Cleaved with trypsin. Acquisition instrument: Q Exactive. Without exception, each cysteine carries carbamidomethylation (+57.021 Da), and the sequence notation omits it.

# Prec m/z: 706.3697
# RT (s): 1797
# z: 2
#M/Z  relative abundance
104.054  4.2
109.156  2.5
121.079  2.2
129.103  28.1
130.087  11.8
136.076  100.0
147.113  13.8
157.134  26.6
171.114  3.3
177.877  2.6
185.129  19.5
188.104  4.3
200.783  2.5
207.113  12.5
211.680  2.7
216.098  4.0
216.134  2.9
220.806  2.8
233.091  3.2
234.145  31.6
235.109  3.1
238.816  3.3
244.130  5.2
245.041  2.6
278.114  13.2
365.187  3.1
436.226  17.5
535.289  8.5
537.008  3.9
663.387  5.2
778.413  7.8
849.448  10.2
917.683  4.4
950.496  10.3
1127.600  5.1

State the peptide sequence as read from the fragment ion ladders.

Given a precursor m/z of 706.3697 and a charge of 2+, the neutral mass equals 1410.725 Da.

y ions in order from the C-terminus, measured from water plus a proton (19.018):
y1 147.113: +128.095 = K
y2 234.145: +87.032 = S
y3 365.187: +131.042 = M
y4 436.226: +71.039 = A
y5 535.289: +99.063 = V
y6 663.387: +128.098 = K
y7 778.413: +115.026 = D
y8 849.448: +71.035 = A
y9 950.496: +101.048 = T
Mass difference, last y ion to MH+: 461.24 = residues left unassigned

The steps fix <gap 461.24>TADKVAMSK, where a mass stands for residues that they leave open.

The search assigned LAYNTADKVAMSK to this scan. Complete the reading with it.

LAYN weighs 461.227, for the gap of 461.24.
Calculated mass 1410.718 Da; observed 1410.725 Da.

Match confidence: 0.99
Interpreted peaks:
mz,ion
104.054,immonium M
129.103,y1-18
130.087,y1-17
136.076,immonium Y
147.113,y1
157.134,a2
171.114,int(VA)
185.129,b2
188.104,int(NT-28)
207.113,int(AY-28)
216.098,int(NT)
216.134,y2-18
234.145,y2
235.109,int(AY)
244.130,int(DK)
278.114,int(YN)
365.187,y3
436.226,y4
535.289,y5
663.387,y6
778.413,y7
849.448,y8
950.496,y9